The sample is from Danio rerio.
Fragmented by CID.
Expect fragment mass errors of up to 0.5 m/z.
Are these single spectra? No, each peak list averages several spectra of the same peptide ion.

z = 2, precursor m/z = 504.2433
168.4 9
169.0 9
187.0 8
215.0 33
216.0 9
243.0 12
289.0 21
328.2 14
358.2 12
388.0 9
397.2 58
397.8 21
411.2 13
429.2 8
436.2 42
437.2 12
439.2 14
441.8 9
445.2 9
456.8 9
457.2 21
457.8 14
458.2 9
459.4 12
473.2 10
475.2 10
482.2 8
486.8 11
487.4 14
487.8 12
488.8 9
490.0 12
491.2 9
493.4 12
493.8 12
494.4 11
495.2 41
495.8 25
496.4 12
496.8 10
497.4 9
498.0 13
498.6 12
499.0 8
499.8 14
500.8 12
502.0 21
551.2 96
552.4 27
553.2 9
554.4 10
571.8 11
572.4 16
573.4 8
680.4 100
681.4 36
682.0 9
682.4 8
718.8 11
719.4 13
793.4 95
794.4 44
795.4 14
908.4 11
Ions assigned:
y(3) +GGR: 289.0
y(4) +F: 436.2
y(5) +D: 551.2
y(6) +E: 680.4
y(7) +I: 793.4
y(7)^2: 397.2
y(8) +D: 908.4
b(2) +VD: 215.0
b(3) +I: 328.2
b(4) +E: 457.2
b(5) +D: 572.4
b(6) +F: 719.4
b(4)-H2O: 439.2
a(2): 187.0
prec-H2O^2: 495.2
y(4) 13C: 437.2
y(6) 13C: 681.4
y(7) 13C: 794.4
First choice: VDIEDFGGR, firm
Modifications: none
Molecular formula: C43H66N12O16
Share of listed intensity explained: 56%
Residues whose order the peaks leave open: G7-R9